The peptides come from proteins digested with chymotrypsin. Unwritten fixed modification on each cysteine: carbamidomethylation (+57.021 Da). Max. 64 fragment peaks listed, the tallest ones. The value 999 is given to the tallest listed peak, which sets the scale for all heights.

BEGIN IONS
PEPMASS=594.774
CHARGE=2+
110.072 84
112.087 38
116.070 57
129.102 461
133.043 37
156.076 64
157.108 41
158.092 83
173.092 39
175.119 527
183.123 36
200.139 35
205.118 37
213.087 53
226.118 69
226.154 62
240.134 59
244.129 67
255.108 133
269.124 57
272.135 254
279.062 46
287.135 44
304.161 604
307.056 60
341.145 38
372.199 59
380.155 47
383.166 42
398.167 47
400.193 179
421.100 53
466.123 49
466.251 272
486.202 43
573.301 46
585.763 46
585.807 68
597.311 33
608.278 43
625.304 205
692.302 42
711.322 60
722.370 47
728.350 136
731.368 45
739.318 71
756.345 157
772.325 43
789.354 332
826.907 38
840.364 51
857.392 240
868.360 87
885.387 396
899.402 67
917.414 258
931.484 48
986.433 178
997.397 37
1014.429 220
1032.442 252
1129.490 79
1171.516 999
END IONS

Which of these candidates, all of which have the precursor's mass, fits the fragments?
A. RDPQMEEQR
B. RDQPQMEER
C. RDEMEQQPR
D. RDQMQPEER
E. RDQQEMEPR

The peptide is RDQPQMEER (B).

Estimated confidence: very strong
Ion assignments:
112.09 imm(R-NH3)
157.11 y1-H2O
158.09 y1-NH3
175.12 y1
226.12 QP internal
255.11 b2-NH3
272.14 b2
287.14 y2-NH3
304.16 y2
341.15 DQP internal
372.20 a3
383.17 b3-NH3
400.19 b3
486.20 PQME internal
585.76 parent-H2O(2+)
597.31 a5
608.28 b5-NH3
625.30 b5
692.30 y5
728.35 a6
739.32 b6-NH3
756.35 b6
772.33 y6-NH3
789.35 y6
857.39 a7
868.36 b7-NH3
885.39 b7
899.40 y7-H2O
917.41 y7
986.43 a8
997.40 b8-NH3
1014.43 b8
1032.44 y8